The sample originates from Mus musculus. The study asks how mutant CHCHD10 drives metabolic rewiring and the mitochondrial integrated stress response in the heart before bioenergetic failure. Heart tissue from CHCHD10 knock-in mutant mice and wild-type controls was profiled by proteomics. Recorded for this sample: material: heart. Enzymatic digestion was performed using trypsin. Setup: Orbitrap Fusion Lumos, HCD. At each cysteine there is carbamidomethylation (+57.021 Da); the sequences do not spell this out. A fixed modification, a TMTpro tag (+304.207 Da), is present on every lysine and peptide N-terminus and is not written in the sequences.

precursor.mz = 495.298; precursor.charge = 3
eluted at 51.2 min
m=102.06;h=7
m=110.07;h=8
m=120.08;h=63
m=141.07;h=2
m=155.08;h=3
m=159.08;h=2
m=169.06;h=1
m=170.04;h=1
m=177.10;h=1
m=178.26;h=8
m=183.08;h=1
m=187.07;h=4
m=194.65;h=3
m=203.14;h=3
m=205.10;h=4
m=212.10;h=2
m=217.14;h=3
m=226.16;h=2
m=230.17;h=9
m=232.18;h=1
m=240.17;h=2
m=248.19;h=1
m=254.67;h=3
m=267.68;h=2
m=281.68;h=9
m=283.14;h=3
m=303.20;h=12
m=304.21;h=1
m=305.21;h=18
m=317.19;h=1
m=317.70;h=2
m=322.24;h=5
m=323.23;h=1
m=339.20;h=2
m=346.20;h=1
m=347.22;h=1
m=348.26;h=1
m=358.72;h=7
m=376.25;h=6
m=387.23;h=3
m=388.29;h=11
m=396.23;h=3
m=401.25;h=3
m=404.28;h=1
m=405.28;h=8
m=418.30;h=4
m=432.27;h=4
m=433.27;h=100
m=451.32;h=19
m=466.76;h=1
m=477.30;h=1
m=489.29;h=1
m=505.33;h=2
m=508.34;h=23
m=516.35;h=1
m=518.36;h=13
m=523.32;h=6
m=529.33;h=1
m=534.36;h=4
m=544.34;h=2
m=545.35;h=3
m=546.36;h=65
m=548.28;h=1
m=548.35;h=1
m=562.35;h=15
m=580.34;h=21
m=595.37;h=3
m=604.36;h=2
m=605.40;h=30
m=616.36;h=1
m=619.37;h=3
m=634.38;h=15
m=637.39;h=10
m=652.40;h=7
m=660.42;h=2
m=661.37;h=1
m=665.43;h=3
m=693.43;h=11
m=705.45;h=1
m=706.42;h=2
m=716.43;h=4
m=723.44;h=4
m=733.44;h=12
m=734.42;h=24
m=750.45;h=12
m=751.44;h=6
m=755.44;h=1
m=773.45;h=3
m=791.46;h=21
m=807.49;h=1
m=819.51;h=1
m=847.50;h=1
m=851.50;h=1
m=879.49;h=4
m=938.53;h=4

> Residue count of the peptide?
The peptide has 9 residues.

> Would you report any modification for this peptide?
No modifications to list.

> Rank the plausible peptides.
1. AFGPGIEGK 0.99

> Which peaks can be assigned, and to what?
451.32 (y1); 226.16 (y1++); 508.34 (y2); 254.67 (y2++); 637.39 (y3); 807.49 (y5); 376.25 (b1); 523.32 (b2); 580.34 (b3); 734.42 (b5); 847.50 (b6); 619.37 (y3-H2O); 733.44 (y4-NH3); 348.26 (a1); 706.42 (a5); 819.51 (a6); 489.29 (prec-H2O+++); 212.10 (int(GPG)); 102.06 (imm(E)); 120.08 (imm(F)); 305.21 (tag ion)

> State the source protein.
Filamin-B (Flnb, Q80X90), residues 1233 to 1241.

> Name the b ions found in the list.
b1, b2, b3, b5 and b6.